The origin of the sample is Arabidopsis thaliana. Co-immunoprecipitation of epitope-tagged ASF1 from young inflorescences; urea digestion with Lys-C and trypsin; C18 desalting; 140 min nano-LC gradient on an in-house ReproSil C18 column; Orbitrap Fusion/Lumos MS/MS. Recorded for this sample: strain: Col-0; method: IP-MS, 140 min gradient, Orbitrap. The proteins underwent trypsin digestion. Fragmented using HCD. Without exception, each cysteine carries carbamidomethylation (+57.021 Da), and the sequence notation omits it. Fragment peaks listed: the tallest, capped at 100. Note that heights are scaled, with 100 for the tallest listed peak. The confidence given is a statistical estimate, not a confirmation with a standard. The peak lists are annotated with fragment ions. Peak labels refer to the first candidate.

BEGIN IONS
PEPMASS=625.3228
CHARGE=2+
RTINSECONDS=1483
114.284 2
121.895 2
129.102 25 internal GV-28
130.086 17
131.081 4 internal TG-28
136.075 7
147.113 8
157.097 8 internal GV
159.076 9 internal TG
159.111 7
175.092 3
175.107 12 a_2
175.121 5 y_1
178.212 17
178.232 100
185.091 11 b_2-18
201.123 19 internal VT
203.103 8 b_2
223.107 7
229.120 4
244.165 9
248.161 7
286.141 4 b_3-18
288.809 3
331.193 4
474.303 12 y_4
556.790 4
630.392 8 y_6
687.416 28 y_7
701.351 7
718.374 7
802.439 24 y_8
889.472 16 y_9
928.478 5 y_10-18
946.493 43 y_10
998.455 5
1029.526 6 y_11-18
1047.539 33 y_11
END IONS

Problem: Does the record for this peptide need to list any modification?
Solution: No, nothing to report.

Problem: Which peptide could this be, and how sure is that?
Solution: TTTGSDGGVTVVR
Confidence: near certain, 99%
Other contenders: -

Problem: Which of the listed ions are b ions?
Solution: b2.

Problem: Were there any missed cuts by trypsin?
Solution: Zero missed sites.

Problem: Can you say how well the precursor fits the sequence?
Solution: Expected m/z 625.3228; deviation 0.0 ppm.